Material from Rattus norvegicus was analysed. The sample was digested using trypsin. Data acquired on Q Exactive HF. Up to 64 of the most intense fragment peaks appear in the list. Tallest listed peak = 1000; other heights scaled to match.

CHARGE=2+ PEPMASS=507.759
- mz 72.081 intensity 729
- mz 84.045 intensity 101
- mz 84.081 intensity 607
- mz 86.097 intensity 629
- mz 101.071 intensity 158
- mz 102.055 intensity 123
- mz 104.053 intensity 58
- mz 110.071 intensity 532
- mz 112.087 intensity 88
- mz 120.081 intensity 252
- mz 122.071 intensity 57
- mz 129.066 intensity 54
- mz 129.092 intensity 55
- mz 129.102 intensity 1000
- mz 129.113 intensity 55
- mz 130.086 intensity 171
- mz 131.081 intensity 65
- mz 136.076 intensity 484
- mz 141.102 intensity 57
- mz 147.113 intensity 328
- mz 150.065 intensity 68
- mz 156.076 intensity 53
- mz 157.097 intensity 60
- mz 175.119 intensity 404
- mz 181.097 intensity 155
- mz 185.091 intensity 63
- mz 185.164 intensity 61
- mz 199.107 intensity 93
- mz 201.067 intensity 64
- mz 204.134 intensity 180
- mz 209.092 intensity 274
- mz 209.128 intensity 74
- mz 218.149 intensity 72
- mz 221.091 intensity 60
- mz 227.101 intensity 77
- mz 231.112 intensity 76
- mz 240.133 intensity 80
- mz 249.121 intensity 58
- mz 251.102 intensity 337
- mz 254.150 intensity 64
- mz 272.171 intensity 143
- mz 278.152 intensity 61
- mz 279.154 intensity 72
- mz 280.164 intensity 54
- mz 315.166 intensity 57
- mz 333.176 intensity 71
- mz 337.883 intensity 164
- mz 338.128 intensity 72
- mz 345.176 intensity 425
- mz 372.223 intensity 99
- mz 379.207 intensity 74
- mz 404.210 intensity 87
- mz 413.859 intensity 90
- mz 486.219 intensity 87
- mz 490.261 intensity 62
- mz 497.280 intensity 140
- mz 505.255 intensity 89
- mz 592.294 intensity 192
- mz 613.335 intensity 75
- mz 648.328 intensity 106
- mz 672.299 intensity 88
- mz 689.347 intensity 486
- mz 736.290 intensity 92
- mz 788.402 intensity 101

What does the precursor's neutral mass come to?
Neutral mass = 2 × (m/z − 1.00728) = 1013.503 Da.

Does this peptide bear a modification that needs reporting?
No, none to report.

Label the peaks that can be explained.
y1 +K (147.113), y2 +G (204.134), y3 +E (333.176), y4 +A (404.210), y5 +T (505.255), y6 +S (592.294), y7 +P (689.347), y7++ (345.176), y8 +V (788.402), b2 +EP (227.101), y1-H2O (129.102), y1-NH3 (130.086), y3-H2O (315.166), b2-H2O (209.092), a1 (102.055), a2 (199.107), internal-PSTAE (486.219), immonium V (72.081), immonium E-H2O (84.045), immonium K-NH3 (84.081)

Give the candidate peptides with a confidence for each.
EPVPSTAEGK, probability 99%

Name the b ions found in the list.
b2.

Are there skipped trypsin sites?
None were missed.

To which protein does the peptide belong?
Caveolae-associated protein 2 (Cavin2, Q66H98), residues 174 to 183.

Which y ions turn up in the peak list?
y1, y2, y3, y4, y5, y6, y7 and y8.